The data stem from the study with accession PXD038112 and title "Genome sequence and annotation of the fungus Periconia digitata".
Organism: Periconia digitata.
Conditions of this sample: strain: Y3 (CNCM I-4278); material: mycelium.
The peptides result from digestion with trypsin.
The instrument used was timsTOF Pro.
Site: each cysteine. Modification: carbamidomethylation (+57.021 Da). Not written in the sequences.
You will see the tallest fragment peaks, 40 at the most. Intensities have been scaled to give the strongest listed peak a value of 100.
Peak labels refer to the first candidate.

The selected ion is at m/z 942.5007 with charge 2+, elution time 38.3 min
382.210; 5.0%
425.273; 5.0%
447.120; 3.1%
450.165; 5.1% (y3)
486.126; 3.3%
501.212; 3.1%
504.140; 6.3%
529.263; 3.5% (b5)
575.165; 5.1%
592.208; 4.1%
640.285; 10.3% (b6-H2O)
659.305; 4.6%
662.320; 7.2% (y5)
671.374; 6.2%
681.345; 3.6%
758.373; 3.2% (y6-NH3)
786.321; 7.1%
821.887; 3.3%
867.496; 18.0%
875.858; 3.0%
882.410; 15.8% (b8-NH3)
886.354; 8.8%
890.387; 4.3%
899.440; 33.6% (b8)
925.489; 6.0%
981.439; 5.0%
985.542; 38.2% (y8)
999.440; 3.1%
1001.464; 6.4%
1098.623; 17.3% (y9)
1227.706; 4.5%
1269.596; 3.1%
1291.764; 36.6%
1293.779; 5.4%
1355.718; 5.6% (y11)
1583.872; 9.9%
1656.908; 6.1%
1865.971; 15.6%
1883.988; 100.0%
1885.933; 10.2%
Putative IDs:
- EANLTEQLPLIIVCDR (good)
PTMs: only the fixed ones
Chemical formula: C81H138N22O27S
Bonds covered: 5 of 15
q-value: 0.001
From protein: Clathrin heavy chain (PDIGIT_LOCUS14676, A0A9W4XRF2)
Residues: 774-789
Neutral mass: 1882.987 Da
Order not fixed by the main ion series: E1-T5, E6-Q7, P9-I11, I12-V13, C14-R16
Further peaks fit a co-eluting peptide: CSDTGAPITIPVGPATLGR [z=2] - 671.374 [y7], 867.496 [y9], 1269.596 [b13], 1291.764 [y13]